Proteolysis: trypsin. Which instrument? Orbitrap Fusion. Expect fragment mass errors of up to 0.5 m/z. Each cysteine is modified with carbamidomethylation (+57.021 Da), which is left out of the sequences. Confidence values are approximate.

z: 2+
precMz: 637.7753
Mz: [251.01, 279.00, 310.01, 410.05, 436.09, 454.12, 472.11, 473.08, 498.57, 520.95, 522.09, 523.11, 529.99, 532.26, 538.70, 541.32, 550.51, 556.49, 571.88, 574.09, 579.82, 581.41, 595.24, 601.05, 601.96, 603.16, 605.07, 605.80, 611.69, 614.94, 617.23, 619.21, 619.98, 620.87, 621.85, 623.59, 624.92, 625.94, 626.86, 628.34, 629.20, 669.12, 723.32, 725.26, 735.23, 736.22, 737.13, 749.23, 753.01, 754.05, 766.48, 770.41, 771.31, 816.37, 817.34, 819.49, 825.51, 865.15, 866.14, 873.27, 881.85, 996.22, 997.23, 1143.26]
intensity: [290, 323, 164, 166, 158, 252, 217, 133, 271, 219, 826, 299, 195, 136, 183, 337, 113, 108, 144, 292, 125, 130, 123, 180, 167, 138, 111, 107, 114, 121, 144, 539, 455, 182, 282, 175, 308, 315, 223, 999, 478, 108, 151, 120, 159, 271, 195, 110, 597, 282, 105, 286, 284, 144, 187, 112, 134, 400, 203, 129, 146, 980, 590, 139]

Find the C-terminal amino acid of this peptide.
K (lysine).

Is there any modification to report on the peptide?
No reportable modification.

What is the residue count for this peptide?
10 residues in total.

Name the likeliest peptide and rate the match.
MFMEDVPDYK
ID confidence: 0.99
Not ruled out: -

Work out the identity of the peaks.
y2 310.01; y4 522.09; y6 736.22; y7 865.15; y8 996.22; y8++ 498.57; y9 1143.26; b2 279.00; b3 410.05; b6 753.01; b4-H2O 520.95; a2 251.01; precursor-H2O++ 628.34; y4 isotope 523.11; b6 isotope 754.05; y7 isotope 866.14; y8 isotope 997.23

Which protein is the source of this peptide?
Ferredoxin--NADP reductase, chloroplastic (KP509_29G022800, A0A8T2R720), residues 250 to 259.